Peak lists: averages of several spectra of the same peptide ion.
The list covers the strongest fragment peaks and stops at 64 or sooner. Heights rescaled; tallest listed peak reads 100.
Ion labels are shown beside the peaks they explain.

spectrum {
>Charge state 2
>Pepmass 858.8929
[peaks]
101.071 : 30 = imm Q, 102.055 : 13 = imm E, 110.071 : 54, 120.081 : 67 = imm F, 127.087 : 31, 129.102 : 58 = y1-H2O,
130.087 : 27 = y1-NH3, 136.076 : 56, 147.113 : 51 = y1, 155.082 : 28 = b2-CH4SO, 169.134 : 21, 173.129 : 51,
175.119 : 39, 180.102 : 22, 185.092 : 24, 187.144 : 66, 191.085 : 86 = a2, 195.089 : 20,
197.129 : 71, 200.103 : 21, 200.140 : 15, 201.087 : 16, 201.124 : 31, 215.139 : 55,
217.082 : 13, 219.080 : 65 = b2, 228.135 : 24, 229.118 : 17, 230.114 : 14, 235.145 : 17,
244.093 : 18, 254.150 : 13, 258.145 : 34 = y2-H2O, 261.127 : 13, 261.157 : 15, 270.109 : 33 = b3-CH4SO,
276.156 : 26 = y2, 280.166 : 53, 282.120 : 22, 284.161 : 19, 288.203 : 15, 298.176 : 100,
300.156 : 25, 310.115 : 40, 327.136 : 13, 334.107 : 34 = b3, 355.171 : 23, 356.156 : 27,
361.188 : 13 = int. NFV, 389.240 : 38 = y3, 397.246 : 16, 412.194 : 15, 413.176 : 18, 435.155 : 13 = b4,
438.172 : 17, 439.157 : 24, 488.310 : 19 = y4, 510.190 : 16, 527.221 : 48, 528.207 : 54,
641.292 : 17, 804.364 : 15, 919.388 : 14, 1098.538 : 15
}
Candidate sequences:
  M[Oxidation]ADTQEFENFVLEK - secure, 99%
Modifications: oxidation on M1; Elemental formula: C75H113N17O27S; Calculated monoisotopic mass: 1715.7713 Da; Intensity explained: 32%; Order not fixed by the main ion series: M1-A2, Q5-F10

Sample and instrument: Sample: Escherichia coli. Note that fragmentation was by HCD.